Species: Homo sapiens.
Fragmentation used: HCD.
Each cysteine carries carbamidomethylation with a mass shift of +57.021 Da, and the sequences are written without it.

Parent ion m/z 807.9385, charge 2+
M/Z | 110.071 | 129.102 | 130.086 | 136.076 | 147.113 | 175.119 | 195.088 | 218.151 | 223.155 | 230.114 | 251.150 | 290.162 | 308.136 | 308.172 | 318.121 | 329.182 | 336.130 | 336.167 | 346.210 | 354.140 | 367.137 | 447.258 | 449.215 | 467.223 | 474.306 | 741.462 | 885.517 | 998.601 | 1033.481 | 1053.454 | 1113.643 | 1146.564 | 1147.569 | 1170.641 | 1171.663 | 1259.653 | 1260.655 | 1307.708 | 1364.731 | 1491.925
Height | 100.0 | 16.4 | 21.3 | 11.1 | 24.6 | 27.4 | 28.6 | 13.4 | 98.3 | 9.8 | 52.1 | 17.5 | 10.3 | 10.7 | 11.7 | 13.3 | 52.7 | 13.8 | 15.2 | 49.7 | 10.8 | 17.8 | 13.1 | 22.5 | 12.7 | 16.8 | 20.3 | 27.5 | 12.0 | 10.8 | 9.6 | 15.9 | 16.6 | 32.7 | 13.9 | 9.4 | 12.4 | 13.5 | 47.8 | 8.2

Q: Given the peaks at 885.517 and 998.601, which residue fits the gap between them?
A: With a residue mass of 113.084, leucine or isoleucine (L/I) matches the gap of 113.084.

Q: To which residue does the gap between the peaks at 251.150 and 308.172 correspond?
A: It works out to 57.022, which fits glycine (G) (residue mass 57.021).

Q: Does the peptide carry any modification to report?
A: No reportable modification.

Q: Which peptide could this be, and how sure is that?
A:
1) HIGHGDLGSPAVLVSR | 0.99

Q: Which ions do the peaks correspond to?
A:
  110.071 immonium H
  175.119 y1
  195.088 int. GH
  223.155 a2
  251.150 b2
  290.162 b3-H2O
  308.172 b3
  367.137 int. GHGD
  474.306 y4
  741.462 y7
  885.517 y9
  998.601 y10
  1170.641 y12
  1307.708 y13
  1364.731 y14

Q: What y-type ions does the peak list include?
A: y1, y4, y7, y9, y10, y12, y13 and y14.

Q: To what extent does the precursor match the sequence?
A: Compared with the calculated m/z (807.9392), the error amounts to -0.8 ppm.

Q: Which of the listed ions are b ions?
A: b2 and b3.